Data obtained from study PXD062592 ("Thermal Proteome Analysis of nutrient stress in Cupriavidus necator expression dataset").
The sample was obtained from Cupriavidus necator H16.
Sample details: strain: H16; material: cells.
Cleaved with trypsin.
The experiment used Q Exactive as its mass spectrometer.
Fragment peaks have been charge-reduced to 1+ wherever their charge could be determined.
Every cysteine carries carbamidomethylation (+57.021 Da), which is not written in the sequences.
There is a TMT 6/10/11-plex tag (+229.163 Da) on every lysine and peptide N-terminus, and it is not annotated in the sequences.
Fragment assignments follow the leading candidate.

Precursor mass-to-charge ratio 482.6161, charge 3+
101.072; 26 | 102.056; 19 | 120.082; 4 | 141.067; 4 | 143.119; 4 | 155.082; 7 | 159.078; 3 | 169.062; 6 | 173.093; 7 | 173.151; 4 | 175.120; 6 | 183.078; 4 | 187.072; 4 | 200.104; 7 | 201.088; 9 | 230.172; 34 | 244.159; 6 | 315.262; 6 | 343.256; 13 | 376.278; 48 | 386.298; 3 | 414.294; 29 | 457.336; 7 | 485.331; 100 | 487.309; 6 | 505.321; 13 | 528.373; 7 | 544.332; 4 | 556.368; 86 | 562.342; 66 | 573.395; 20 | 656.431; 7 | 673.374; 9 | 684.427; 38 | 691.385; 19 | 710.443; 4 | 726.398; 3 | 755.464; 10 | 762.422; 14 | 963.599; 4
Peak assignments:
376.278: y_1+
505.321: y_2+
562.342: y_3+
691.385: y_4+
762.422: y_5+
343.256: b_1+
414.294: b_2+
485.331: b_3+
556.368: b_4+
684.427: b_5+
755.464: b_6+
487.309: y_2-H2O+
244.159: y_2-H2O++
544.332: y_3-H2O+
673.374: y_4-H2O+
315.262: a_1+
386.298: a_2+
457.336: a_3+
528.373: a_4+
656.431: a_5+
159.078: EG-CO internal
169.062: EG-H2O internal
173.093: AE-CO internal
183.078: AE-H2O internal
187.072: EG internal
200.104: AQ internal
201.088: AE internal
101.072: Q immonium
102.056: E immonium
230.172: whole tag
Likeliest peptide: LAAAQAEGEK (near certain)
Mods: only the fixed ones
Theoretical neutral mass: 1444.8291 Da
Precursor error: -1.8 ppm
Share of listed intensity explained: 91%
Bond coverage: 9 of 9
Source protein: Large ribosomal subunit protein bL9 (rplI, Q0K9E8)
Protein's organism: Cupriavidus necator
Residues the ladder does not order: none